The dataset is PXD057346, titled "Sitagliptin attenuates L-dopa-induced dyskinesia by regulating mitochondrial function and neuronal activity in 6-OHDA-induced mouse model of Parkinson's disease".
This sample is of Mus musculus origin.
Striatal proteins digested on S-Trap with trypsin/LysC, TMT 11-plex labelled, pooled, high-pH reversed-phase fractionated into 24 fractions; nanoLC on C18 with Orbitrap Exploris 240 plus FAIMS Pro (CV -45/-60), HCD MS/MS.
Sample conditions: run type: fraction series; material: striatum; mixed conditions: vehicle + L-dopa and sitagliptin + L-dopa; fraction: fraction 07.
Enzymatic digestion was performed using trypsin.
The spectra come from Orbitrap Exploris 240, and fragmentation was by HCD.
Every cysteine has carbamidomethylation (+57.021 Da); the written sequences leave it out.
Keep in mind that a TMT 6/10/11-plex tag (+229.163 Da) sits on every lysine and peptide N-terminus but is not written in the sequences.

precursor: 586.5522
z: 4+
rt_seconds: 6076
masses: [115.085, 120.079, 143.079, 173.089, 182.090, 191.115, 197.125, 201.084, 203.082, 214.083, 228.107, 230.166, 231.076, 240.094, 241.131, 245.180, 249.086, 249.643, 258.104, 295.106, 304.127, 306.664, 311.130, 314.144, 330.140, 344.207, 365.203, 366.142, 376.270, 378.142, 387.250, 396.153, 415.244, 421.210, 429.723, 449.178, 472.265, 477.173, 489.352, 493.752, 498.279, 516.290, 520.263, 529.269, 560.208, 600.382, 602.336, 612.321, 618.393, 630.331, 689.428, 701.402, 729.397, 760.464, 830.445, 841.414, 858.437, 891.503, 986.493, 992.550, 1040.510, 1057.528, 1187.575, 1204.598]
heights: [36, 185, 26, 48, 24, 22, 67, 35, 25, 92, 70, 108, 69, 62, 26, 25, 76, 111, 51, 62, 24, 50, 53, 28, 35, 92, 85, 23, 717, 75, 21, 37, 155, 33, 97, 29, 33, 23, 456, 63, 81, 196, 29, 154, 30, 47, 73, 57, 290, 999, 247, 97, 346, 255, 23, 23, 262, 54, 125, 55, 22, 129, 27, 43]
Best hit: NATNVEQAFM(ox)TMAAEIK [very high, 98%]
Modified residues: oxidation on M10
Calculated monoisotopic mass: 2342.2016 Da
Precursor error: -9.3 ppm
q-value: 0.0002
Protein match: Ras-related protein Rab-1B (Rab1b, Q9D1G1)
Position in protein: 154-170
Species: Mus musculus
Order not shown by the fragments: none
Peaks accounted for: {"376.270": "y1", "489.352": "y2", "245.180": "y2++", "618.393": "y3", "689.428": "y4", "760.464": "y5", "891.503": "y6", "992.550": "y7", "344.207": "b1", "415.244": "b2", "516.290": "b3", "630.331": "b4", "729.397": "b5", "858.437": "b6", "986.493": "b7", "1057.528": "b8", "1204.598": "b9", "600.382": "y3-H2O", "498.279": "b3-H2O", "612.321": "b4-H2O", "841.414": "b6-NH3", "1040.510": "b8-NH3", "1187.575": "b9-NH3", "387.250": "a2", "602.336": "a4", "701.402": "a5", "830.445": "a6", "115.085": "int AA-CO", "143.079": "int AA", "173.089": "int AT", "201.084": "int AE", "203.082": "int MA", "231.076": "int M(ox)T-H2O", "240.094": "int EQ-H2O", "249.086": "int M(ox)T", "258.104": "int EQ", "295.106": "int FM(ox)", "304.127": "int TMA", "366.142": "int AFM(ox)", "378.142": "int FM(ox)T-H2O", "396.153": "int FM(ox)T", "120.079": "immonium F", "230.166": "whole tag"}